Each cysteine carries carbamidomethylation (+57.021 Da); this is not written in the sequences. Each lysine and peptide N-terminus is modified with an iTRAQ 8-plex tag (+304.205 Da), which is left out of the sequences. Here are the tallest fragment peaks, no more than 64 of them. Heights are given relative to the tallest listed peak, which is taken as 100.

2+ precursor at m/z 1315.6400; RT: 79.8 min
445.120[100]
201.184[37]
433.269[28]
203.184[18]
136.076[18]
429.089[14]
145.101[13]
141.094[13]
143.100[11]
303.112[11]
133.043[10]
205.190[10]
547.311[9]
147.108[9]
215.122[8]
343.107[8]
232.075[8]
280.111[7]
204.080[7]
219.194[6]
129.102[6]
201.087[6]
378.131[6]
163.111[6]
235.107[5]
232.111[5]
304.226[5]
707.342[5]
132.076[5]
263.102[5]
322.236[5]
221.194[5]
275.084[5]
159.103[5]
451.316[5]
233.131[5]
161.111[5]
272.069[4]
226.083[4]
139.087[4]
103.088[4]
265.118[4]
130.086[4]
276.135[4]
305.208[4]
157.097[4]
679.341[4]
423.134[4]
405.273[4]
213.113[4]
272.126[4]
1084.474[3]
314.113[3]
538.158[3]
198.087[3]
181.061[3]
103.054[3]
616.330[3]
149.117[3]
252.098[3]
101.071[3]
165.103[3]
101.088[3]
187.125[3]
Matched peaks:
451.316  y1
433.269  b1
547.311  b2
707.342  b3
405.273  a1
679.341  a3
101.071  imm Q
133.043  imm C(cam)
136.076  imm Y
305.208  whole tag
Rank 1: QNCFDDFQCAAEYLIK, 0.90
Modifications: only the fixed ones
Bonds covered: 4 of 15
Protein: Prolyl endopeptidase (Prep, O70196)
Location: 524-539
Stretches of unproven order: F4-I15

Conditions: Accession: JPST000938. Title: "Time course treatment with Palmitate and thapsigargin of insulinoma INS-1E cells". Origin (species): Rattus rattus. Cleavage enzyme: trypsin. Note that the data were acquired on LTQ Orbitrap Velos with HCD fragmentation.